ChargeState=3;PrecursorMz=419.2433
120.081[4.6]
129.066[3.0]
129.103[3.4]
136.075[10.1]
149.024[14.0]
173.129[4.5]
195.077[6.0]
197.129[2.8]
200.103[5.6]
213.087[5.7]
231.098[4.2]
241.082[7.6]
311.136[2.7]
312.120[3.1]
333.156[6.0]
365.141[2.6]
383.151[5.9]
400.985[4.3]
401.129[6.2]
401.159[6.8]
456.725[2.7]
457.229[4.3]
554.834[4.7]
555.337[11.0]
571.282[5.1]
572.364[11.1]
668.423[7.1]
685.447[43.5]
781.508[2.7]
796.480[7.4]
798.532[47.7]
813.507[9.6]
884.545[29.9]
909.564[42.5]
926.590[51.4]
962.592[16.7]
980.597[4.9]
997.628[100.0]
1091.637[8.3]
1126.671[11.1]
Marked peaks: 200.103 -> internal AQ; 231.098 -> a2; 241.082 -> b2-H2O; 312.120 -> b3-H2O; 554.834 -> y9-H2O^2; 555.337 -> y4-NH3; 572.364 -> y4; 668.423 -> y5-NH3; 685.447 -> y5; 781.508 -> y6-NH3; 798.532 -> y6; 909.564 -> y7-NH3; 926.590 -> y7; 980.597 -> y8-NH3; 997.628 -> y8; 1126.671 -> y9
Peptide: EEAQIIQRRL [high, 99%]
PTMs: none
Chemical formula: C53H94N18O17
Calculated monoisotopic mass: 1254.7044 Da
Error: +2.9 ppm
Matched intensity: 67%
Protein: Something about silencing protein 10 (UTP3, Q9NQZ2)
Taxon: Homo sapiens
Order not shown by the fragments: Q7-L10

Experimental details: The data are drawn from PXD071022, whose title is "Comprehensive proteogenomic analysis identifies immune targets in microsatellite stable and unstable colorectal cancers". The sample derives from Homo sapiens. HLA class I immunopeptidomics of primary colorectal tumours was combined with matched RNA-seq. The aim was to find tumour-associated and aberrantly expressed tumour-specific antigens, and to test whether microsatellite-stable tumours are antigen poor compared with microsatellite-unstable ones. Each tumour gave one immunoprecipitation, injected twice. The sample: material: primary tumor tissue (colon); clinical group: colorectal signet ring cell carcinoma; extract: HLA class I peptides (W6/32 immunoprecipitation). Sample preparation did not include digestion with a protease. Spectra were acquired on Orbitrap Ascend.